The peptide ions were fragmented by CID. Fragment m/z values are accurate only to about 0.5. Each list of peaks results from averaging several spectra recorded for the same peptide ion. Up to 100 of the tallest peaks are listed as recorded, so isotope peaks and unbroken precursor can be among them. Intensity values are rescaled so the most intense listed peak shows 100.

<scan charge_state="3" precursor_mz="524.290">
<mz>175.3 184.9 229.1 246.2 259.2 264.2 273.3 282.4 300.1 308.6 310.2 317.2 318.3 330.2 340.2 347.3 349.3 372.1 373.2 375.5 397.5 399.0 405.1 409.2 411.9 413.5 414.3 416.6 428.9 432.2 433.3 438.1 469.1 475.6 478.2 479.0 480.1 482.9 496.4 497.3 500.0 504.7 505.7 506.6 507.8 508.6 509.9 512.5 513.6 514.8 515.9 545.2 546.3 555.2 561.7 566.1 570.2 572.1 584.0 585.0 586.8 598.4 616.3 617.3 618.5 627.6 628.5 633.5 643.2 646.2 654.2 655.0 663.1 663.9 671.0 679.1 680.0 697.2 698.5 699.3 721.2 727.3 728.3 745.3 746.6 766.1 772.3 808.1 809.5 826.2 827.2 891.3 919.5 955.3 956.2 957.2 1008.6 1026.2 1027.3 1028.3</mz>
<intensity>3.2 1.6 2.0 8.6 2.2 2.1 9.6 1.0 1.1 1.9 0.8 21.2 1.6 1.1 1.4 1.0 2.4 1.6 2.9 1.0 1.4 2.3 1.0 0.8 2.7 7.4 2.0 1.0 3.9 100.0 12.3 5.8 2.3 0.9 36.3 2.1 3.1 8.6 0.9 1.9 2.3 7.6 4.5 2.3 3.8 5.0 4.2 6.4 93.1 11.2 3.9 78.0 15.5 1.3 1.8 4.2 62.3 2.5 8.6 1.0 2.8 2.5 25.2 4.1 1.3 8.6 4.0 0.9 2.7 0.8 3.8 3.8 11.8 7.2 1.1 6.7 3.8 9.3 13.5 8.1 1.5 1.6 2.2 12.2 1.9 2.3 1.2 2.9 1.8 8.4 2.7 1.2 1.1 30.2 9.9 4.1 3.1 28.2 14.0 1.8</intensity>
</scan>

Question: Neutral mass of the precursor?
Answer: Evaluating 3 × (m/z − 1.00728) gives 1569.848 Da.

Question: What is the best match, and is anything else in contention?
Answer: EATPGKEIEAITRR
How sure: 0.95

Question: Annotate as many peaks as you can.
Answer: 432.2 is y3; 513.6 is b10^2+; 545.2 is y4; 570.2 is b11^2+; 478.2 is b9^2+; 955.3 is b9; 1026.2 is b10; 616.3 is y5; 546.3 is y4 isotope; 1027.3 is b10 isotope; 698.5 is b13^2+; 433.3 is y3 isotope; 745.3 is y6; 956.2 is b9 isotope; 273.3 is y4^2+; 584.0 is b6; 826.2 is b8; 438.1 is b5-18; 566.1 is b6-18; 617.3 is y5 isotope; 586.8 is y10^2+; 827.2 is b8 isotope; 399.0 is b4; 728.3 is y6-17; 585.0 is b6 isotope